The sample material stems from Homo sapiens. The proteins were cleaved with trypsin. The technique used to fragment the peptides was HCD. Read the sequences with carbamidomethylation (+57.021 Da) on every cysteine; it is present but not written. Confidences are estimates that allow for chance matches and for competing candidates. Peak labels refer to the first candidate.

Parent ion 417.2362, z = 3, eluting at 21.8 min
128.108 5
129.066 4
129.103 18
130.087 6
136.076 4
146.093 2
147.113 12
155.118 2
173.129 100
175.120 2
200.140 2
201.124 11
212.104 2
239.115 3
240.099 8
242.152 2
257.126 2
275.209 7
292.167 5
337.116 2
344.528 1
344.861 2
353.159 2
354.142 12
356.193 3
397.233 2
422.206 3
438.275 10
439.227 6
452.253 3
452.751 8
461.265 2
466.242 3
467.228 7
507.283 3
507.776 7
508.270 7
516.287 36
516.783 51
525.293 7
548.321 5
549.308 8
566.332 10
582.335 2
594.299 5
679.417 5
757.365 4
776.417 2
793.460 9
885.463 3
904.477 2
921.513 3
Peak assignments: 147.113 = y1 +K, 275.209 = y2 +K, 438.275 = y3 +Y, 566.332 = y4 +Q, 679.417 = y5 +I, 793.460 = y6 +N, 397.233 = y6^2+, 921.513 = y7 +Q, 461.265 = y7^2+, 525.293 = y8^2+ +Q, 201.124 = b2 +SI, 129.103 = y1-18, 130.087 = y1-17, 548.321 = y4-18, 549.308 = y4-17, 452.751 = y7-17^2+, 516.783 = y8-17^2+, 439.227 = b4-18, 173.129 = a2, 242.152 = internal-IQ, 257.126 = internal-QQ, 292.167 = internal-YK, 356.193 = internal-QNI, 136.076 = Y immonium
Top hit: SIQQNIQYKK, 99%
Molecular formula: C55H92N16O17
Calculated mass: 1248.6826 Da
Bonds covered: 8 of 9
Source protein: Nuclear receptor subfamily 1 group D member 2 (NR1D2, Q14995)
Order taken from the database: S1-I2